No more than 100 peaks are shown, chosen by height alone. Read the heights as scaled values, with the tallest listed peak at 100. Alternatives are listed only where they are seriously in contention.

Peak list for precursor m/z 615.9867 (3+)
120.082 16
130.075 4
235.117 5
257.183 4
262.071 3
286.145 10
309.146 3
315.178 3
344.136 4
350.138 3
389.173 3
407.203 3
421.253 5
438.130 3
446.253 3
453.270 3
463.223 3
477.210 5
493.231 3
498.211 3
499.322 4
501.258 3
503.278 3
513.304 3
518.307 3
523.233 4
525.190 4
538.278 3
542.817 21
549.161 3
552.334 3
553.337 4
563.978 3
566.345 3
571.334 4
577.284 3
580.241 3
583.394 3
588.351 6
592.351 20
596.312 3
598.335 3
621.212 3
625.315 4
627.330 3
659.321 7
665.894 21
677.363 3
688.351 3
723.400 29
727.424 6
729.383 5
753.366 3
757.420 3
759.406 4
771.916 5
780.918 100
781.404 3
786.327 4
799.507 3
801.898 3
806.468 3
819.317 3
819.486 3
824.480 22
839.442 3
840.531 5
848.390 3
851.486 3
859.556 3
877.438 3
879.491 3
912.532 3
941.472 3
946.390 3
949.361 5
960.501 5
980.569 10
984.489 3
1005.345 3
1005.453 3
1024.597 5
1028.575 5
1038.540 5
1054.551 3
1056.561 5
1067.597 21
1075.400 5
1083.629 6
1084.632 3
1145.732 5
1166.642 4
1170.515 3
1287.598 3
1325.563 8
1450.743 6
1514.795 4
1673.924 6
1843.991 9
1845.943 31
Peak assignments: 588.351 [y(6)]; 421.253 [y(8)++ +PR]; 542.817 [y(11)++ +SGV]; 592.351 [y(12)++ +V]; 665.894 [y(13)++ +F]; 723.400 [y(14)++ +D]; 780.918 [y(15)++ +D]; 1673.924 [y(16) +I]; 286.145 [b(3) +DGI]; 1005.453 [b(10)]; 571.334 [y(6)-NH3]; 727.424 [y(7)-NH3]; 824.480 [y(8)-NH3]; 980.569 [y(10)-NH3]; 1067.597 [y(11)-NH3]; 1166.642 [y(12)-NH3]; 771.916 [y(15)-H2O++]; 877.438 [b(17)-NH3++]; 120.082 [imm(F)]
Likeliest peptide: DGIDDFVSGVPRAARTLG
Estimated confidence: 90%
Mass error: +0.1 ppm
Protein: Integrin alpha-V (ITGAV, P06756)
Taxon: Homo sapiens
Stretches of unproven order: D1-G2, S8-V10, P11-R12, A13-G18

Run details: The analysed material came from Homo sapiens. Sample conditions: run type: fraction series; strain: IHW09043; material: HLA-homozygous B lymphoblastoid cells; medium: RPMI with 15% fetal bovine serum and sodium pyruvate; extract: HLA-DQ-bound peptides (SPVL3 antibody affinity eluate); fraction: RP-HPLC fraction 22. No protease was added before measurement. The data come from TripleTOF 5600.